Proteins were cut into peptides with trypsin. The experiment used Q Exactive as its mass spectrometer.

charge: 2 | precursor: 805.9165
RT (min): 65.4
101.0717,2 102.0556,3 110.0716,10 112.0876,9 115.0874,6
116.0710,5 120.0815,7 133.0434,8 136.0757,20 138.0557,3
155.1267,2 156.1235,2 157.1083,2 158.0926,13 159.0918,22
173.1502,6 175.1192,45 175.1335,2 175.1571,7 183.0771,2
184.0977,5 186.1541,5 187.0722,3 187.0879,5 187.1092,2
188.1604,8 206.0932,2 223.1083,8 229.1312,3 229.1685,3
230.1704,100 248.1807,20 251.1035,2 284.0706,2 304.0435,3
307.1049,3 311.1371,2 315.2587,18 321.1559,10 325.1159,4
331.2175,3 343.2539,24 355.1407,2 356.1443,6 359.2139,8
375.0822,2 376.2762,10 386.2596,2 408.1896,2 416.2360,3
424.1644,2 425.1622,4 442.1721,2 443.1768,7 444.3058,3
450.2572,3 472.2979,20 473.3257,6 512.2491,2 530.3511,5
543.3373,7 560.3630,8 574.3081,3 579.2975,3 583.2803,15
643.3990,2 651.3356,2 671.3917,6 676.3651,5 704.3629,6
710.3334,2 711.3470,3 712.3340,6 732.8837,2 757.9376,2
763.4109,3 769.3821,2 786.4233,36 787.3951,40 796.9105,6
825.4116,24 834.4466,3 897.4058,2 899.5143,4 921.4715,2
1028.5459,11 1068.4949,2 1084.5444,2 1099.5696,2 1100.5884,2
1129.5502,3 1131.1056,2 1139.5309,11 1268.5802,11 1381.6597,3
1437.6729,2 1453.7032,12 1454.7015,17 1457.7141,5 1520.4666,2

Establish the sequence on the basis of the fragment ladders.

The precursor sits at m/z 805.9165 with charge 2+, so the neutral mass is 1609.818 Da.

The y-ion series, read from the C-terminus, with a start of 19.018 (water plus a proton):
y1 175.1192: +156.1014 = R
y(n) 512.2491: +337.1299 = a gap, not read here
y(n) 583.2803: +71.0312 = A
y(n) 712.3340: +129.0537 = E
y(n) 825.4116: +113.0776 = L/I
y(n) 1068.4949: +243.0833 = a gap (could be D + Q, or E + N, or G + W, in either order)
y(n) 1139.5309: +71.0360 = A
y(n) 1268.5802: +129.0493 = E
MH+ minus the last y ion: 342.25 = L/I with the terminal +229.16

b series, N-terminal residue first, counted from a proton (1.007):
b1 343.2539: +342.2466 = L/I with the terminal +229.16
b2 472.2979: +129.0440 = E
b3 543.3373: +71.0394 = A
b4 671.3917: +128.0544 = Q
b5 786.4233: +115.0316 = D
b6 899.5143: +113.0910 = L/I
b7 1028.5459: +129.0316 = E
b8 1099.5696: +71.0237 = A

Sequence with mass gaps: [+229.1629]-LEAQDLEA<337.1299>R. I and L are not distinguished.

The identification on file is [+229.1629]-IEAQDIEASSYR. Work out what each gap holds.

Gap 337.1299 -> SSY (337.127)
Its calculated mass is 1609.815 Da, and the precursor gives 1609.818.

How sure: confident
Assignments: Imm-Q 101.0717; Imm-E 102.0556; Imm-R-NH3 112.0876; Imm-Y 136.0757; y1-H2O 157.1083; y1-NH3 158.0926; y1 175.1192; tag ion 230.1704; a1 315.2587; y2-NH3 321.1559; b1 343.2539; y3-NH3 408.1896; a2 444.3058; b2 472.2979; y4 512.2491; b3 543.3373; y5 583.2803; a4 643.3990; b4 671.3917; y6 712.3340; b5-NH3 769.3821; b5 786.4233; precursor-H2O²⁺ 796.9105; y7 825.4116; b6 899.5143; b7 1028.5459; y9 1068.4949; b8 1099.5696; y10 1139.5309; y11 1268.5802